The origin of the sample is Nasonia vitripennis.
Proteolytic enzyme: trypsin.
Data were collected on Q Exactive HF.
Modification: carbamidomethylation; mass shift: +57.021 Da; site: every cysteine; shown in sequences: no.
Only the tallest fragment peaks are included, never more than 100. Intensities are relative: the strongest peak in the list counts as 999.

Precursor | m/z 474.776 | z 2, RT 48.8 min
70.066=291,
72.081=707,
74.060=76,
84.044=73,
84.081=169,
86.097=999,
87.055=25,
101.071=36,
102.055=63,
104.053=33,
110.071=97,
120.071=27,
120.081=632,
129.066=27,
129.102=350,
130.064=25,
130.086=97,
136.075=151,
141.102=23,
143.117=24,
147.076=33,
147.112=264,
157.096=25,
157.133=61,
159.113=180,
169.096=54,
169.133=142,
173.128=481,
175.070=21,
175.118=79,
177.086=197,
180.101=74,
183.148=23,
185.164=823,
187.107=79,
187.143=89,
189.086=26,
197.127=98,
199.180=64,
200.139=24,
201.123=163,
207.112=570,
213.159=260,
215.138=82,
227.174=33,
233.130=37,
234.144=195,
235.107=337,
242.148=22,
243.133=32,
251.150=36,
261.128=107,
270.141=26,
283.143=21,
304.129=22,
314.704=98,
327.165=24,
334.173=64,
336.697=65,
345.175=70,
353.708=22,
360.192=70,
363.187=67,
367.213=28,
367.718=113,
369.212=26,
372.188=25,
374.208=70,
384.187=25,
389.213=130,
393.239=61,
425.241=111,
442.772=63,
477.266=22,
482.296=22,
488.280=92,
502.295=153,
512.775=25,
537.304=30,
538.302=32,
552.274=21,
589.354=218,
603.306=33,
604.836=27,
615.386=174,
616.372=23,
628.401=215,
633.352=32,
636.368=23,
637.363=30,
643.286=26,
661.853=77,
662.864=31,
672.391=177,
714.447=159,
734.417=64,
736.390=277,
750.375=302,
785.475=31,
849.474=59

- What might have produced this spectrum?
  VLM(ox)ILESK
Estimated probability: 99%

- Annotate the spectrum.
  72.081 is imm V, 84.044 is imm E-H2O, 84.081 is imm K-NH3, 86.097 is imm L/I, 102.055 is imm E, 104.053 is imm M, 129.102 is y1-H2O, 130.086 is y1-NH3, 147.112 is y1, 185.164 is a2, 213.159 is b2, 234.144 is y2, 345.175 is y3-H2O, 360.192 is b3, 363.187 is y3, 374.208 is LM(ox)I internal, 393.239 is y7-CH4SO^2+, 425.241 is y7^2+, 442.772 is precursor-CH4SO^2+, 589.354 is y5, 672.391 is y6-CH4SO, 736.390 is y6, 785.475 is y7-CH4SO, 849.474 is y7